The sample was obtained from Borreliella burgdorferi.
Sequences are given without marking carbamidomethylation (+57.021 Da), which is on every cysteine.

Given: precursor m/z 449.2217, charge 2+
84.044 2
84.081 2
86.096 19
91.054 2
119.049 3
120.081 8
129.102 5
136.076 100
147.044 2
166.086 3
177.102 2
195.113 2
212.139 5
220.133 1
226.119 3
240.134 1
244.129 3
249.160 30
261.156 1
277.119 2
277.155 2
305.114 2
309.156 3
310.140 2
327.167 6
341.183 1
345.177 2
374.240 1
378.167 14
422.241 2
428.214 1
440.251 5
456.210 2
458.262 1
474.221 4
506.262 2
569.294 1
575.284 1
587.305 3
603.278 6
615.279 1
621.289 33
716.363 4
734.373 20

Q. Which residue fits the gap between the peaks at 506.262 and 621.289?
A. The difference is 115.027, which corresponds to asparagine (N) with deamidation, residue mass 115.027.

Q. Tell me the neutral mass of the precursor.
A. 896.429 Da, calculated as (m/z − 1.00728) × 2.

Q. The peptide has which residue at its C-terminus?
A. Lysine (K).

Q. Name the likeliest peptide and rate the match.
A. YLN(deam)MLN(deam)K
Assignment confidence: very high

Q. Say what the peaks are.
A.
mz,ion
84.081,immonium K-NH3
86.096,immonium L/I
129.102,y1-H2O
136.076,immonium Y
244.129,y2-H2O
249.160,a2
277.155,b2
506.262,y4
621.289,y5
734.373,y6